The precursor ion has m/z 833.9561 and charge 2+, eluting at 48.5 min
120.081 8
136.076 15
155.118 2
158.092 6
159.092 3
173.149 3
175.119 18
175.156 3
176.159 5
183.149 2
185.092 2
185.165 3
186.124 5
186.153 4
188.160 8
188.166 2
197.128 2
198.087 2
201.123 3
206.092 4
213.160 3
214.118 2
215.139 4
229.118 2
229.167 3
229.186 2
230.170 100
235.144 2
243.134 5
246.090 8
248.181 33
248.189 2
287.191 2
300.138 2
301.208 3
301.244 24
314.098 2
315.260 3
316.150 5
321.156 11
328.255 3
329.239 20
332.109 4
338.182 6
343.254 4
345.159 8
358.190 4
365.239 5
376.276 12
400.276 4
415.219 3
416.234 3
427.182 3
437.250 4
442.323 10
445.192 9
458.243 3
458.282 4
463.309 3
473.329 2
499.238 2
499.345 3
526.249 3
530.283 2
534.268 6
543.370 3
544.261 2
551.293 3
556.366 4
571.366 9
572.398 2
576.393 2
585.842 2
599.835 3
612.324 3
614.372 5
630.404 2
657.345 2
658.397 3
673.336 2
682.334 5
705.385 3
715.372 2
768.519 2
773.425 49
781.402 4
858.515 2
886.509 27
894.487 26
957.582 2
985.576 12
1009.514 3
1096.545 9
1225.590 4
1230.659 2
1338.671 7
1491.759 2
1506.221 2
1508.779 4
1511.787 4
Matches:
- (+229.16)-VLESDLVMNVYR 99%
PTMs: a TMT 6/10/11-plex tag on the N-terminus
Formula: C71[13C]4H124N17[15N]O22S
Calculated mass: 1665.8963 Da
Error: +0.8 ppm
Intensity explained: 70%
Bond coverage: 11 of 11
Protein: Fatty acid synthase (Fasn, P12785)
Precursor neutral mass: 1665.898 Da
Order taken from the database: none
Fragment ions:
m/z 136.076: imm Y
m/z 158.092: y1-NH3
m/z 175.119: y1
m/z 185.165: internal-LV-CO
m/z 186.124: internal-NV-CO
m/z 201.123: internal-DL-CO
m/z 213.160: internal-LV
m/z 214.118: internal-NV
m/z 215.139: internal-LE-CO
m/z 229.118: internal-DL
m/z 230.170: tag ion
m/z 243.134: internal-LE
m/z 246.090: internal-MN
m/z 301.244: a1
m/z 314.098: internal-ESD-H2O
m/z 316.150: internal-SDL
m/z 321.156: y2-NH3
m/z 329.239: b1
m/z 332.109: internal-ESD
m/z 338.182: y2
m/z 345.159: internal-VMN
m/z 415.219: internal-SDLV
m/z 437.250: y3
m/z 442.323: b2
m/z 445.192: internal-LESD
m/z 458.243: internal-LVMN
m/z 534.268: y4-NH3
m/z 543.370: a3
m/z 551.293: y4
m/z 571.366: b3
m/z 630.404: a4
m/z 658.397: b4
m/z 682.334: y5
m/z 773.425: b5
m/z 781.402: y6
m/z 858.515: a6
m/z 886.509: b6
m/z 894.487: y7
m/z 957.582: a7
m/z 985.576: b7
m/z 1009.514: y8
m/z 1096.545: y9
m/z 1225.590: y10
m/z 1230.659: b9
m/z 1338.671: y11

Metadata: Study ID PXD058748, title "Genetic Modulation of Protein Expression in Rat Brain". The sample was obtained from Rattus norvegicus. The sample: material: whole brain. Proteins were digested with trypsin. The peptide ions were fragmented by HCD; the mass spectrometer was Orbitrap Fusion.